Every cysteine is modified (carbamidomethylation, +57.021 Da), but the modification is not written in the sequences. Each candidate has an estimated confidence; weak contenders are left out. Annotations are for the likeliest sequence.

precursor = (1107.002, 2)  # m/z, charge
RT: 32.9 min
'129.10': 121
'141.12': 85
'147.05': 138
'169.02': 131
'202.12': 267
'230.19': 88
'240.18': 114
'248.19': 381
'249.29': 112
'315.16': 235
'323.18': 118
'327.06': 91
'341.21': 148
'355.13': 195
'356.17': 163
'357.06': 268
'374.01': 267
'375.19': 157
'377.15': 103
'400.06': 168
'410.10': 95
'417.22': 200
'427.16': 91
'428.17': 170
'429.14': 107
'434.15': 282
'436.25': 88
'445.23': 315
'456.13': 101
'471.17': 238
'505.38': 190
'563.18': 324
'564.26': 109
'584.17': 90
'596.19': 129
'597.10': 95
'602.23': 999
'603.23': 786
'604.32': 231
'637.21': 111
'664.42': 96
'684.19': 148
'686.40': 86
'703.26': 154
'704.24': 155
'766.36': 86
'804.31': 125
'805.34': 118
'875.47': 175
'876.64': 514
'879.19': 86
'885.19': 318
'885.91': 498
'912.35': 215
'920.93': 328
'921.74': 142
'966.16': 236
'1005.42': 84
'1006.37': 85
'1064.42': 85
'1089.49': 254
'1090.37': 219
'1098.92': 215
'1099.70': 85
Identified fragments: {"y1 +K": 147.05, "y2 +T": 248.19, "y3 +E": 377.15, "y4 +G": 434.15, "y5 +A": 505.38, "y6 +P": 602.23, "y7 +T": 703.26, "y8 +T": 804.31, "y9 +A": 875.47, "y18^2": 885.19, "y19^2 +A": 920.93, "b2 +NS": 202.12, "b4 +GD": 374.01, "b5 +A": 445.23, "b8 +PAA": 684.19, "y1-H2O": 129.10, "y2-H2O": 230.19, "y7-NH3": 686.40, "b4-NH3": 357.06, "b5-H2O": 427.16, "b5-NH3": 428.17, "b7-NH3": 596.19, "a5 or y4-NH3": 417.22}
Sequence: NSGDAPAATEGHTEATTPAGETK
Confidence: almost certain, 99%
Intensity explained: 42%
Cleavages seen: 13 of 22
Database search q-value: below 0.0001

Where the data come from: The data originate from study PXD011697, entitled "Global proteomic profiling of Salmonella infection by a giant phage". The sample material stems from Salmonella phage SPN3US. Sample conditions: material: cells; medium: M9CA medium with glucose. Enzyme used for proteolysis: trypsin. The experiment used Orbitrap Fusion Lumos as its mass spectrometer. Low-resolution MS/MS; allow 0.5 m/z on fragment masses.